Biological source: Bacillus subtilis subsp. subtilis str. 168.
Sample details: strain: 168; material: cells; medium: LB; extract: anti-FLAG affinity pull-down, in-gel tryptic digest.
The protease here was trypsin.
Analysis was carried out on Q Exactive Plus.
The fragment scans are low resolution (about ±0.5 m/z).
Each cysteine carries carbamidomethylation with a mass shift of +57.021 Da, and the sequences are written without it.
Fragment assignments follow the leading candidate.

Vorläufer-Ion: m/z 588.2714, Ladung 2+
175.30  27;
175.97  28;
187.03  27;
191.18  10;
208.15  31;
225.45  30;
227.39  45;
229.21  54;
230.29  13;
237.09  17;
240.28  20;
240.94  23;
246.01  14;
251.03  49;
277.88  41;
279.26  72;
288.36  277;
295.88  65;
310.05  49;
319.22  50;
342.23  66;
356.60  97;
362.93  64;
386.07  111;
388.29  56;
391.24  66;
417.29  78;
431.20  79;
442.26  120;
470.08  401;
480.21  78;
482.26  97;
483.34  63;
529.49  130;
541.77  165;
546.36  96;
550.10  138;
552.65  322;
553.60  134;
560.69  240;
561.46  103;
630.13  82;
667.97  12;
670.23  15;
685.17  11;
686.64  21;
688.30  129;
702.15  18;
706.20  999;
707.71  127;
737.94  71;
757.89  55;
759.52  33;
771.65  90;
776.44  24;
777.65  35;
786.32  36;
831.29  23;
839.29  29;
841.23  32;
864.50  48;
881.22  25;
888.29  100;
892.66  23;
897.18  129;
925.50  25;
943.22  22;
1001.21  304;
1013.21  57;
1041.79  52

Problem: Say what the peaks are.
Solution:
* 288.36 = y2
* 417.29 = y3
* 546.36 = y4
* 706.20 = y5
* 482.26 = y8^2+
* 470.08 = b5
* 630.13 = b6
* 888.29 = b8
* 1001.21 = b9
* 688.30 = y5-18

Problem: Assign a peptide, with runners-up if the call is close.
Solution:
  [Gln->pyro-Glu]-QTSGICEELR - very high

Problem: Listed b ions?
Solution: b5, b6, b8 and b9.

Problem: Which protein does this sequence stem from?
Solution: Glycerol kinase (glpK, P18157), residues 106 to 115.